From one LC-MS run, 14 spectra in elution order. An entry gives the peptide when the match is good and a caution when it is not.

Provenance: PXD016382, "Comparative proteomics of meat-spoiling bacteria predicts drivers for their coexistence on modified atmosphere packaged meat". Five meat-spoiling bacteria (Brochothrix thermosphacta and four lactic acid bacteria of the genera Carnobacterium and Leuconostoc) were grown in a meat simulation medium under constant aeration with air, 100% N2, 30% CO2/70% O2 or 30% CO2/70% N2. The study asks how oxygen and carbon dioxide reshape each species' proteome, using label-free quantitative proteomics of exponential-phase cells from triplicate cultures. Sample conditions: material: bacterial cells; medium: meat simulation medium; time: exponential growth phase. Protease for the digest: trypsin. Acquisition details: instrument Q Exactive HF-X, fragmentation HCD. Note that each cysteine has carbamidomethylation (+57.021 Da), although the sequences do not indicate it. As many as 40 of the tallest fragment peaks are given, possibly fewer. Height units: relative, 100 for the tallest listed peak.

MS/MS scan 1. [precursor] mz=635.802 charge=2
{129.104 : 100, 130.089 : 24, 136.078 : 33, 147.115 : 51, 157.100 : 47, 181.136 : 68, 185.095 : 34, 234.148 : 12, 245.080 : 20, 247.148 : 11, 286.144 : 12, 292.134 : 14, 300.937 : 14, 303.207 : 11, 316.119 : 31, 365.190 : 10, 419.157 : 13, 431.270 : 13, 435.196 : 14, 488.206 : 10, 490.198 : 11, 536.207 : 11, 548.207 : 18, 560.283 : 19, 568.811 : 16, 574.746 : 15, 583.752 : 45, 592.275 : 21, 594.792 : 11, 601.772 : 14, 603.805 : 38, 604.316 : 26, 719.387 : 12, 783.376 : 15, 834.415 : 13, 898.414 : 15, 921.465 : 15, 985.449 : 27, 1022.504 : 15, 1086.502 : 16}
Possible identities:
1) SPTSDGTLM[+15.9949]AM[+15.9949]K (prob. 0.90)
Chemical formula: C50H87N13O21S2 | Theoretical neutral mass: 1269.5581 Da | Share of listed intensity explained: 47% | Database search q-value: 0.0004 | Precursor neutral mass: 1269.589 Da
Fragment assignments: 129.104 [y1-H2O], 130.089 [y1-NH3], 147.115 [y1], 157.100 [a2], 185.095 [b2], 286.144 [b3], 365.190 [y3], 488.206 [b5], 560.283 [y11-CH4SO 2+], 592.275 [y11 2+], 719.387 [y7-CH4SO], 834.415 [y8-CH4SO], 898.414 [y8], 985.449 [y9], 1022.504 [y10-CH4SO], 1086.502 [y10]

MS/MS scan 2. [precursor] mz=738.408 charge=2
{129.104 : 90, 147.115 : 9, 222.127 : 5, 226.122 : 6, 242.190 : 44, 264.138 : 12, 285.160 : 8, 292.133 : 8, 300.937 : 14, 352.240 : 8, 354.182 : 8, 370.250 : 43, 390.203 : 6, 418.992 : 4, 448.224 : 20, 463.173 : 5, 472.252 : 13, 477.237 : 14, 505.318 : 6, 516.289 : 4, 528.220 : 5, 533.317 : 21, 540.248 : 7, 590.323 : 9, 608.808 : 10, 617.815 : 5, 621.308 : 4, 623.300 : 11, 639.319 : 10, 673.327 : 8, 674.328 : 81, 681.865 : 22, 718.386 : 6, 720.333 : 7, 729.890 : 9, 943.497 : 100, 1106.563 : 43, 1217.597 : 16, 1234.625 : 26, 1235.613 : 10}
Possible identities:
1) LKQYPQQLSGGEK (prob. 0.99)
Chemical formula: C65H106N18O21 | Theoretical neutral mass: 1474.7780 Da | Share of listed intensity explained: 73% | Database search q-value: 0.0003 | Protein's organism: Brochothrix thermosphacta | Precursor neutral mass: 1474.801 Da
Fragment assignments: 129.104 [y1-H2O], 147.115 [y1], 226.122 [int(PQ)], 242.190 [b2], 264.138 [int(QY-CO)], 292.133 [int(QY)], 352.240 [b3-H2O], 354.182 [int(PQQ)], 370.250 [b3], 390.203 [y4], 472.252 [y9 2+], 477.237 [y5], 505.318 [a4], 516.289 [b4-NH3], 533.317 [b4], 590.323 [y6], 608.808 [y11-H2O 2+], 617.815 [y11 2+], 681.865 [y12 2+], 718.386 [y7], 729.890 [parent-NH3 2+], 943.497 [y9], 1106.563 [y10], 1217.597 [y11-NH3], 1234.625 [y11]

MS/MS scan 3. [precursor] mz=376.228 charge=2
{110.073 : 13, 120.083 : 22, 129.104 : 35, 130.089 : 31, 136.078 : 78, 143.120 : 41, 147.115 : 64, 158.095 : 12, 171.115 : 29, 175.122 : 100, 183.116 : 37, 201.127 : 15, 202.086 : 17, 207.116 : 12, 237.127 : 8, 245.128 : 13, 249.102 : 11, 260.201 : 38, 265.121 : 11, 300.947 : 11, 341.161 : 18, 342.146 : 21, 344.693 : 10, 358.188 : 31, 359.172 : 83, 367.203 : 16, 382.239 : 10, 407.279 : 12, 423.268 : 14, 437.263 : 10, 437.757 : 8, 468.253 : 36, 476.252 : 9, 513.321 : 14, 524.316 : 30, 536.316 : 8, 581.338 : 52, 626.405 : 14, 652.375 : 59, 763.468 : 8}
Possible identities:
1) VAITGYK (prob. 0.99)
Chemical formula: C35H58N8O10 | Theoretical neutral mass: 750.4276 Da | Share of listed intensity explained: 41% | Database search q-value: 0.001 | Precursor neutral mass: 750.441 Da
Fragment assignments: 129.104 [y1-H2O], 130.089 [y1-NH3], 136.078 [imm. Y], 143.120 [a2], 147.115 [y1], 171.115 [b2], 367.203 [y3], 468.253 [y4], 581.338 [y5], 652.375 [y6]

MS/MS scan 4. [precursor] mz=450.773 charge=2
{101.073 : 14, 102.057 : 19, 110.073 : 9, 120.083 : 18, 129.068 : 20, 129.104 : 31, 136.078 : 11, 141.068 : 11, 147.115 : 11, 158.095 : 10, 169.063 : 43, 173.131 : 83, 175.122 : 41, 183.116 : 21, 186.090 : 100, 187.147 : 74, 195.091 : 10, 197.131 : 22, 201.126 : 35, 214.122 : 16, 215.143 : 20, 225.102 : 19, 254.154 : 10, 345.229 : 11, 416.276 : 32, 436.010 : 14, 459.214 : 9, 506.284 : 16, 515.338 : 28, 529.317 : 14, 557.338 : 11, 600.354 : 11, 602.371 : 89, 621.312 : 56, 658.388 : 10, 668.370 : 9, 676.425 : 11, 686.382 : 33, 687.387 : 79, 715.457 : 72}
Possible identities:
1) GQLSVAVAR (prob. 0.99)
Chemical formula: C38H69N13O12 | Theoretical neutral mass: 899.5189 Da | Share of listed intensity explained: 35% | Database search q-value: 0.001 | Protein's organism: Brochothrix thermosphacta | Precursor neutral mass: 899.531 Da
Fragment assignments: 101.073 [imm. Q], 158.095 [a2], 169.063 [b2-NH3], 175.122 [y1], 186.090 [b2], 345.229 [y3], 515.338 [y5], 602.371 [y6], 715.457 [y7]

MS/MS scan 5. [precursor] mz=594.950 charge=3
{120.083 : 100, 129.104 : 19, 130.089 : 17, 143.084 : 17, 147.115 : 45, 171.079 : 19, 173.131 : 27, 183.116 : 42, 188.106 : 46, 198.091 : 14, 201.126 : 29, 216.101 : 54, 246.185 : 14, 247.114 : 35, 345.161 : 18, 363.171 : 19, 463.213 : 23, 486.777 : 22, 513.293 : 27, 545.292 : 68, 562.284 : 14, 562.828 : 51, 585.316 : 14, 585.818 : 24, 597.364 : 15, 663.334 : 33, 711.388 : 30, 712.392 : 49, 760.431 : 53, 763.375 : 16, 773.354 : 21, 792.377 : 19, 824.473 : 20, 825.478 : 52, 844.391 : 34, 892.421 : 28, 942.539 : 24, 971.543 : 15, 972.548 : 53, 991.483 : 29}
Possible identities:
1) EGRTEAEAFETVCQR (prob. 0.90)
Chemical formula: C72H115N23O28S | Theoretical neutral mass: 1781.8003 Da | Share of listed intensity explained: 19% | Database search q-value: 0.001 | Protein's organism: Brochothrix thermosphacta | Precursor neutral mass: 1781.828 Da
Fragment assignments: 120.083 [imm. F], 463.213 [y3], 562.284 [y4], 663.334 [y5], 773.354 [b7], 792.377 [y6], 844.391 [b8]
Likely co-fragmented peptide: NTFIDAHQIK/2 at m/z 593.82, with 147.115 [y1], 216.101 [b2], 363.171 [b3], 711.388 [y6], 824.473 [y7], 971.543 [y8]

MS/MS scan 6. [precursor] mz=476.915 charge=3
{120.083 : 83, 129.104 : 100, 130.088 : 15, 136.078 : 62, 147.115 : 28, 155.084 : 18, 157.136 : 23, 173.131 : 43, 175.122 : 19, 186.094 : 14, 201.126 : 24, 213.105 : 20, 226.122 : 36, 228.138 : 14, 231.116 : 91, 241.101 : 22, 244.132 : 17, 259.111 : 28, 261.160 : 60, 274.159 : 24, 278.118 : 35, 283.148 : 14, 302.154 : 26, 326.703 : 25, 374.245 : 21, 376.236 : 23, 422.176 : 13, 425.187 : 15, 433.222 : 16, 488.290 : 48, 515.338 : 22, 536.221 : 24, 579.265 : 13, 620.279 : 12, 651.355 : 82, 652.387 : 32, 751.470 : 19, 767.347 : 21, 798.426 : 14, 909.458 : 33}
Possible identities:
1) LQMINAEVM[+15.9949]AHR (prob. 0.40)
2) LQM[+15.9949]INAEVMAHR (prob. 0.15)
Precursor neutral mass: 1427.723 Da
Fragment assignments, taking the likeliest candidate: 175.122 [y1]

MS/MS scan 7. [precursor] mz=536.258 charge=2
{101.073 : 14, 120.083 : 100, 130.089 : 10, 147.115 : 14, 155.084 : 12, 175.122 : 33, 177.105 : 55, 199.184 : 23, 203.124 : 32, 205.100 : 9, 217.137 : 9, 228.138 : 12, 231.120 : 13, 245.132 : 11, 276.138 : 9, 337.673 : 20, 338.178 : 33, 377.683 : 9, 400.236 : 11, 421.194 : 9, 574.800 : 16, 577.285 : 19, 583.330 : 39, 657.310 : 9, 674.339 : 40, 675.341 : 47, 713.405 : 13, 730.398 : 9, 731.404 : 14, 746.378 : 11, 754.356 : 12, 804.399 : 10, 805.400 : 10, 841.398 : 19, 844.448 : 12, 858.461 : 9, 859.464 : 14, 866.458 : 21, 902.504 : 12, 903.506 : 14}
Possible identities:
1) VMSYAMQNK (prob. 0.90)
Chemical formula: C45H74N12O14S2 | Theoretical neutral mass: 1070.4889 Da | Share of listed intensity explained: 17% | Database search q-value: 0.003 | Precursor neutral mass: 1070.501 Da
Fragment assignments: 101.073 [imm. Q], 130.089 [y1-NH3], 147.115 [y1], 203.124 [a2], 231.120 [b2], 377.683 [y6 2+], 421.194 [y7 2+], 754.356 [y6], 841.398 [y7]
Likely co-fragmented peptide: TRPVEFQAPGVMDR/3 at m/z 534.95, with 175.122 [y1], 577.285 [y5], 583.330 [b5], 674.339 [y6], 730.398 [b6]

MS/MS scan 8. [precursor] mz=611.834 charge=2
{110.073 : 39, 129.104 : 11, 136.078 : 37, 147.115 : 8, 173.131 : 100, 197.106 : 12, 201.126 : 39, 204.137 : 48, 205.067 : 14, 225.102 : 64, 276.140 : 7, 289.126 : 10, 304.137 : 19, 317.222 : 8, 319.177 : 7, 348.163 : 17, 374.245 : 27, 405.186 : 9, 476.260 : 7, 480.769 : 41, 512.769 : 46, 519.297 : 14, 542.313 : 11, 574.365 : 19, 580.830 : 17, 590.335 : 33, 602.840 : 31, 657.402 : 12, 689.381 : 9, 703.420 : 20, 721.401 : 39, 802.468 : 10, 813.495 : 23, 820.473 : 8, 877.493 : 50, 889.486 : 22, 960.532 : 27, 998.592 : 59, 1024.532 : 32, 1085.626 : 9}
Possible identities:
1) LGYGEIATVSGR (prob. 0.90)
Chemical formula: C53H87N15O18 | Theoretical neutral mass: 1221.6354 Da | Share of listed intensity explained: 13% | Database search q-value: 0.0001 | Precursor neutral mass: 1221.653 Da
Fragment assignments: 136.078 [imm. Y], 319.177 [y3], 519.297 [y5], 590.335 [y6], 703.420 [y7], 889.486 [y9]
Likely co-fragmented peptide: SIM[+15.9949]GVM[+15.9949]SLGIGK/2 at m/z 612.83, with 147.115 [y1], 201.126 [b2], 204.137 [y2], 317.222 [y3], 348.163 [b3], 374.245 [y4], 405.186 [b4], 574.365 [y6], 721.401 [y7], 820.473 [y8], 877.493 [y9], 1024.532 [y10]

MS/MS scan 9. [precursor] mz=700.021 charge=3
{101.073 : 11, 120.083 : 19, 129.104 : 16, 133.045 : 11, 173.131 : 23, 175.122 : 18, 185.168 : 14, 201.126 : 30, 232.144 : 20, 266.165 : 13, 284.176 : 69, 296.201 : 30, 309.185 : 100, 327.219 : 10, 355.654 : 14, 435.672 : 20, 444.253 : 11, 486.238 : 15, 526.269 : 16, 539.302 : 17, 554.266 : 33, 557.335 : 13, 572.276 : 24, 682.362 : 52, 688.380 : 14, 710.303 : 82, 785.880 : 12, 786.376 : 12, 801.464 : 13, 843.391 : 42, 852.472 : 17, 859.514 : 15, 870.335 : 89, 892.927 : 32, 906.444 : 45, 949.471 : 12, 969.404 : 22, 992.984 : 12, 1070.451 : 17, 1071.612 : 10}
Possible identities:
1) LSIVDVENGHQPLAYDDGR (prob. 0.90)
Chemical formula: C90H140N26O32 | Theoretical neutral mass: 2097.0127 Da | Share of listed intensity explained: 29% | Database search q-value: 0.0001 | Protein's organism: Brochothrix thermosphacta | Precursor neutral mass: 2097.041 Da
Fragment assignments: 101.073 [imm. Q], 173.131 [a2], 175.122 [y1], 201.126 [b2], 232.144 [y2], 296.201 [b3-H2O], 785.880 [y14 2+], 786.376 [y14 2+ 13C], 843.391 [y15 2+], 892.927 [y16 2+], 906.444 [y8], 949.471 [y17 2+], 992.984 [y18 2+]

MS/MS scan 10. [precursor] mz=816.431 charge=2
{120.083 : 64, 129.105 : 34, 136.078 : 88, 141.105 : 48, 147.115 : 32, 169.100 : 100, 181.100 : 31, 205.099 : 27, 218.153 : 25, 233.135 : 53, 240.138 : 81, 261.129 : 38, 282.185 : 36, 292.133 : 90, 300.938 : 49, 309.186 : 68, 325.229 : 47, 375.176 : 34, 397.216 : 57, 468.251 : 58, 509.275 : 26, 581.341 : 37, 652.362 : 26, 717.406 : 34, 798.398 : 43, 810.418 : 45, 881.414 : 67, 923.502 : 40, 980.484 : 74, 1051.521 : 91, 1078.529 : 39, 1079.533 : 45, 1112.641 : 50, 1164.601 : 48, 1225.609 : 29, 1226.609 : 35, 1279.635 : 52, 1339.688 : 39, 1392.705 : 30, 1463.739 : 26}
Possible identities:
1) APALDLAVEQDYQAK (prob. 0.99)
Chemical formula: C72H114N18O25 | Theoretical neutral mass: 1630.8203 Da | Share of listed intensity explained: 57% | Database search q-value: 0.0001 | Protein's organism: Brochothrix thermosphacta | Precursor neutral mass: 1630.847 Da
Fragment assignments: 129.105 [y1-H2O], 136.078 [imm. Y], 141.105 [a2], 147.115 [y1], 169.100 [b2], 218.153 [y2], 240.138 [b3], 282.185 [int(PAL)], 292.133 [int(YQ)], 397.216 [int(PALD)], 468.251 [b5], 509.275 [y4], 581.341 [b6], 881.414 [y7], 980.484 [y8], 1051.521 [y9], 1164.601 [y10], 1279.635 [y11], 1392.705 [y12], 1463.739 [y13]

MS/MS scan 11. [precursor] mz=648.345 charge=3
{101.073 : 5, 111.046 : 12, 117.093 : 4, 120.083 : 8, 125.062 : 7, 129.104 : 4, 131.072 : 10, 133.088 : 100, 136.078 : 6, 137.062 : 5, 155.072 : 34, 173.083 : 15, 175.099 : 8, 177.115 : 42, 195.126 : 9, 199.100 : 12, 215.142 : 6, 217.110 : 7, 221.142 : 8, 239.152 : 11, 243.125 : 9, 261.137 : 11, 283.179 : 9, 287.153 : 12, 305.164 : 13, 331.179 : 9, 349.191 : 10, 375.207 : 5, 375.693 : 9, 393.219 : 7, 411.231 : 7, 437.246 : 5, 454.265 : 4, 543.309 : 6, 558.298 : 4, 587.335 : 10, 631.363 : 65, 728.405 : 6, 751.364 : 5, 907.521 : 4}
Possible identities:
1) QFLNHQVANYGLFYTK (prob. 0.60)
Precursor neutral mass: 1942.013 Da
Fragment assignments: 101.073 [a1], 120.083 [imm. F], 136.078 [imm. Y], 375.693 [b6-H2O 2+], 393.219 [y3-H2O], 411.231 [y3], 558.298 [y4], 728.405 [y6], 751.364 [b6-NH3]

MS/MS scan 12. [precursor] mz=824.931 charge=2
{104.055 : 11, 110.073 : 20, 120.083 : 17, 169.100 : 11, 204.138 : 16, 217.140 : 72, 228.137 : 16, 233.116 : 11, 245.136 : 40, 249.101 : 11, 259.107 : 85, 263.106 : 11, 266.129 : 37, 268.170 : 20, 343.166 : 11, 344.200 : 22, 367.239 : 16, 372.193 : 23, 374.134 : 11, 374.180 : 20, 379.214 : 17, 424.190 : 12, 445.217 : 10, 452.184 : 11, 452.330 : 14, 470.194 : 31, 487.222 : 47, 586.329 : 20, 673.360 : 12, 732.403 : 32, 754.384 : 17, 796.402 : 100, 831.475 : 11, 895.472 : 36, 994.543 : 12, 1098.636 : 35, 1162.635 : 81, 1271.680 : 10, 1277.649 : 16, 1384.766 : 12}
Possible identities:
1) SGNLDPAVVPYLM[+15.9949]EK (prob. 0.90)
Chemical formula: C73H117N17O24S | Theoretical neutral mass: 1647.8178 Da | Share of listed intensity explained: 61% | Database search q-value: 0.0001 | Protein's organism: Brochothrix thermosphacta | Precursor neutral mass: 1647.847 Da
Fragment assignments: 104.055 [imm. M], 169.100 [int(PA)], 228.137 [int(NL)], 259.107 [b3], 268.170 [int(PAV)], 343.166 [int(NLD)], 344.200 [a4], 367.239 [int(PAVV)], 372.193 [b4], 470.194 [b5-NH3], 487.222 [b5], 732.403 [y6-CH4SO], 754.384 [b8], 796.402 [y6], 831.475 [y7-CH4SO], 895.472 [y7], 994.543 [y8], 1098.636 [y10-CH4SO], 1162.635 [y10]

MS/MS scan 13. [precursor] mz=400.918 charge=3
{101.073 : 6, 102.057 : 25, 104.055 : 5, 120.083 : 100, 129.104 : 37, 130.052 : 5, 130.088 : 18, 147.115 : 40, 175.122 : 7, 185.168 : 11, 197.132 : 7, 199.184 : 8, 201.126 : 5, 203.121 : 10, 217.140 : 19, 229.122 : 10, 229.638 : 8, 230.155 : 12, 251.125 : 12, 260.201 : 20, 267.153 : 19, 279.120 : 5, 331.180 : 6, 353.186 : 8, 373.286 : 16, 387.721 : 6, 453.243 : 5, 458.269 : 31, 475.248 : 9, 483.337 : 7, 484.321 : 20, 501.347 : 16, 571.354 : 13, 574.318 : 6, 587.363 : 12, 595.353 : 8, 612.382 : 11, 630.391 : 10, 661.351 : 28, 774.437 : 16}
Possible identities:
1) TKIDLEQLIK (prob. 0.99)
Chemical formula: C54H97N13O17 | Theoretical neutral mass: 1199.7125 Da | Share of listed intensity explained: 47% | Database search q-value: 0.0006 | Precursor neutral mass: 1199.732 Da
Fragment assignments: 101.073 [imm. Q], 102.057 [imm. E], 129.104 [y1-H2O], 130.088 [y1-NH3], 147.115 [y1], 229.638 [b4 2+], 230.155 [b2], 260.201 [y2], 373.286 [y3], 458.269 [b4], 483.337 [y4-H2O], 484.321 [y4-NH3], 501.347 [y4], 571.354 [b5], 612.382 [y5-H2O], 630.391 [y5]

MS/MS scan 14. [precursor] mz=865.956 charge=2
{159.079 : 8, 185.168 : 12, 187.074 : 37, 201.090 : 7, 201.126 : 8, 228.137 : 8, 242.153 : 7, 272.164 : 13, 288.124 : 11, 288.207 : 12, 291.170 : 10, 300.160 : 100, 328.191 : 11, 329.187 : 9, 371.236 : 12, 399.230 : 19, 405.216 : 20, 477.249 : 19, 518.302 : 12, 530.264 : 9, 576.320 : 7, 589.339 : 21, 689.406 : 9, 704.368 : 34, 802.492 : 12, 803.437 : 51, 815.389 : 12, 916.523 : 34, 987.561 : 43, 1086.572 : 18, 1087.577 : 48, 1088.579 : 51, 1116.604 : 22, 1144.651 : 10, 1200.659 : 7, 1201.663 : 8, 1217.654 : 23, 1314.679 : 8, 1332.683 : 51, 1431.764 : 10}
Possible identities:
1) GELVDTEAIVDALNSGK (prob. 0.99)
Chemical formula: C73H123N19O29 | Theoretical neutral mass: 1729.8734 Da | Share of listed intensity explained: 69% | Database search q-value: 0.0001 | Precursor neutral mass: 1729.897 Da
Fragment assignments: 159.079 [a2], 187.074 [b2], 201.090 [int(EA)], 228.137 [int(LN)], 272.164 [a3], 291.170 [y3], 300.160 [b3], 328.191 [int(LVD)], 371.236 [a4], 399.230 [b4], 405.216 [y4], 518.302 [y5], 589.339 [y6], 704.368 [y7], 803.437 [y8], 815.389 [b8], 916.523 [y9], 987.561 [y10], 1116.604 [y11], 1217.654 [y12], 1314.679 [y13-H2O], 1332.683 [y13], 1431.764 [y14]